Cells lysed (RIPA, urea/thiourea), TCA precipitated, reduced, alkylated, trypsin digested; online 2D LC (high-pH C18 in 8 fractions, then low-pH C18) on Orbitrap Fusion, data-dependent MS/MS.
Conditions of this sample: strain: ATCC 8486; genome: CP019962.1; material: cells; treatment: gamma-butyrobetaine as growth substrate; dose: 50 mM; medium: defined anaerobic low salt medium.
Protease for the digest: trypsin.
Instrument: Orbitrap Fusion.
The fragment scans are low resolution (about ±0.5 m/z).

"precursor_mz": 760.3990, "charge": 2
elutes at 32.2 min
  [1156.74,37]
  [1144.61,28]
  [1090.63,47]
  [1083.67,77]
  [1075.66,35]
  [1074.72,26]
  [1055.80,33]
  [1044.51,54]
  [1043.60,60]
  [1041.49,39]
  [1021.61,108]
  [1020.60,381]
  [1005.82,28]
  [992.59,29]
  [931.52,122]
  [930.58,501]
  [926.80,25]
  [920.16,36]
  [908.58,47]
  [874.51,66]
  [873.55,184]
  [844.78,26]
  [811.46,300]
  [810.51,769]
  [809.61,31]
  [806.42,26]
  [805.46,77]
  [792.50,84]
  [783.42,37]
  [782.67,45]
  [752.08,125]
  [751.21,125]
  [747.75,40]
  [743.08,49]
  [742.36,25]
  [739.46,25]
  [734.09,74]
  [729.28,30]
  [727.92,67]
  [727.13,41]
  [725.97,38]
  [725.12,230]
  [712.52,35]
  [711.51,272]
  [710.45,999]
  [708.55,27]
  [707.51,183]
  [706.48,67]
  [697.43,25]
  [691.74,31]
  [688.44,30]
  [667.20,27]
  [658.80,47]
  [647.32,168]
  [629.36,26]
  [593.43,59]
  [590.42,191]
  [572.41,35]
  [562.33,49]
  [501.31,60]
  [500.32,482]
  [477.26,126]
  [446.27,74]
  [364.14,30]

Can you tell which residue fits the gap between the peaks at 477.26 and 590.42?
Difference 113.16, in line with leucine or isoleucine (L/I) (residue mass 113.08).

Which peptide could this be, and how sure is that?
AYEILGYPLPNNR 99%

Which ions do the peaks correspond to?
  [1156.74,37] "y10"
  [1144.61,28] "unknown"
  [1090.63,47] "unknown"
  [1083.67,77] "unknown"
  [1075.66,35] "unknown"
  [1074.72,26] "unknown"
  [1055.80,33] "unknown"
  [1044.51,54] "unknown"
  [1043.60,60] "y9"
  [1041.49,39] "unknown"
  [1021.61,108] "b9 isotope"
  [1020.60,381] "b9"
  [1005.82,28] "unknown"
  [992.59,29] "a9"
  [931.52,122] "y8 isotope"
  [930.58,501] "y8"
  [926.80,25] "unknown"
  [920.16,36] "unknown"
  [908.58,47] "unknown"
  [874.51,66] "y7 isotope"
  [873.55,184] "y7"
  [844.78,26] "unknown"
  [811.46,300] "b7 isotope"
  [810.51,769] "b7"
  [809.61,31] "unknown"
  [806.42,26] "unknown"
  [805.46,77] "unknown"
  [792.50,84] "b7-H2O"
  [783.42,37] "unknown"
  [782.67,45] "unknown"
  [752.08,125] "unknown"
  [751.21,125] "precursor-H2O^2"
  [747.75,40] "unknown"
  [743.08,49] "unknown"
  [742.36,25] "unknown"
  [739.46,25] "unknown"
  [734.09,74] "unknown"
  [729.28,30] "unknown"
  [727.92,67] "unknown"
  [727.13,41] "unknown"
  [725.97,38] "unknown"
  [725.12,230] "y12^2"
  [712.52,35] "unknown"
  [711.51,272] "y6 isotope"
  [710.45,999] "y6"
  [708.55,27] "unknown"
  [707.51,183] "unknown"
  [706.48,67] "unknown"
  [697.43,25] "unknown"
  [691.74,31] "unknown"
  [688.44,30] "unknown"
  [667.20,27] "unknown"
  [658.80,47] "unknown"
  [647.32,168] "b6"
  [629.36,26] "b6-H2O"
  [593.43,59] "unknown"
  [590.42,191] "b5"
  [572.41,35] "b5-H2O"
  [562.33,49] "a5"
  [501.31,60] "y4 isotope"
  [500.32,482] "y4"
  [477.26,126] "b4"
  [446.27,74] "unknown"
  [364.14,30] "b3"